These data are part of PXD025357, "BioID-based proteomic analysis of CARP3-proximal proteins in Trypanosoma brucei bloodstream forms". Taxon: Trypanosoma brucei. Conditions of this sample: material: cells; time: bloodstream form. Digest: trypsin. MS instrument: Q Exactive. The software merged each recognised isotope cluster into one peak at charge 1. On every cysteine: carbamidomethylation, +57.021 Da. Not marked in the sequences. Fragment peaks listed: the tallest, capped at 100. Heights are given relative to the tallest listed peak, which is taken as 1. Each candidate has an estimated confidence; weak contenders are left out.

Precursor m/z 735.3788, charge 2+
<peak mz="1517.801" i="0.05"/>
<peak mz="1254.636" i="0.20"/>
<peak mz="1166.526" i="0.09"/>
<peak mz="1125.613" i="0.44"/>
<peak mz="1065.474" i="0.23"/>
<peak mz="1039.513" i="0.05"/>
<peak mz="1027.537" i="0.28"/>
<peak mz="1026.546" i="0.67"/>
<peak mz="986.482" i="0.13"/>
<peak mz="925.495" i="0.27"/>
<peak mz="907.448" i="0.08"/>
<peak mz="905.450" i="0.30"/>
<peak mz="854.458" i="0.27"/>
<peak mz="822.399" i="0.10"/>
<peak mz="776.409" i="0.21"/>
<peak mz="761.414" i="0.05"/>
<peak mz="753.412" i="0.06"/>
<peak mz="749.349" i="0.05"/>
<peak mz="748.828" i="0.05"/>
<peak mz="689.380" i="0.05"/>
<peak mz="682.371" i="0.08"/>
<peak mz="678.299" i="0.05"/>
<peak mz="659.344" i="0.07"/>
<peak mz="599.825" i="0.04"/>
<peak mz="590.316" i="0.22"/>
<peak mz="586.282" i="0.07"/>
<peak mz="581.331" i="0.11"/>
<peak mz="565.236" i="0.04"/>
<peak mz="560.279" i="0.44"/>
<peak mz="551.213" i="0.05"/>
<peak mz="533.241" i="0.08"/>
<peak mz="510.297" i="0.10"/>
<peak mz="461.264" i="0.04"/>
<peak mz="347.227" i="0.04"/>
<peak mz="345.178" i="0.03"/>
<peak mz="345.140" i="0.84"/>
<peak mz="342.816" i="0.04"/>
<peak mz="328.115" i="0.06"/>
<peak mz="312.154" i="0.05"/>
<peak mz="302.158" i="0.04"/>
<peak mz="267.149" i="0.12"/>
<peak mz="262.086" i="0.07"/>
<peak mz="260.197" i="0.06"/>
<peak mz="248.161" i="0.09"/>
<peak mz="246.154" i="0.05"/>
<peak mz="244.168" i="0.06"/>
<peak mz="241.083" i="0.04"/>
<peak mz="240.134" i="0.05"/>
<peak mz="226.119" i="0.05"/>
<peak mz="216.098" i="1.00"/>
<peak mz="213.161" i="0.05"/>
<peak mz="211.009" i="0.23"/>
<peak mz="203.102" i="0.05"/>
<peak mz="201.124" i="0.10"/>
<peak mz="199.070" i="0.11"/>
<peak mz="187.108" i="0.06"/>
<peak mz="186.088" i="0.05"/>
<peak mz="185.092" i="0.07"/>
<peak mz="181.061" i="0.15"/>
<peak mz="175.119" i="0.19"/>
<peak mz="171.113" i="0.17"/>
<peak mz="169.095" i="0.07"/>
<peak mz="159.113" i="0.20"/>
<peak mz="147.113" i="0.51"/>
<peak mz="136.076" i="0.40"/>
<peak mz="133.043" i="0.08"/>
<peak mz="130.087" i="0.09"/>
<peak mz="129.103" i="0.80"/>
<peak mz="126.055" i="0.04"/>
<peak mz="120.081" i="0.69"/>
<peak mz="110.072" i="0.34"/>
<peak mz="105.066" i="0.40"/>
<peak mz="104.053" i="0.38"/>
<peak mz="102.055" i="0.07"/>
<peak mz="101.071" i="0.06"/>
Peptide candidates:
1. SQEVTATATASYLK (prob. 99%)
PTMs: none
Elemental formula: C63H104N16O24
Calculated monoisotopic mass: 1468.7409 Da
Precursor error: +1.4 ppm
Explained intensity: 48%
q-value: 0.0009
Taxon: Trypanosoma brucei
Specificity: one end was not made by the enzyme
Peak assignments:
101.071	imm Q
102.055	imm E
129.103	y1-H2O+
130.087	y1-NH3+
136.076	imm Y
147.113	y1+
199.070	b2-NH3+
201.124	int. VT
216.098	b2+
260.197	y2+
328.115	b3-NH3+
345.140	b3+
345.178	int. TATA
510.297	y4+
581.331	y5+
682.371	y6+
753.412	y7+
854.458	y8+
925.495	y9+
1026.546	y10+
1125.613	y11+
1254.636	y12+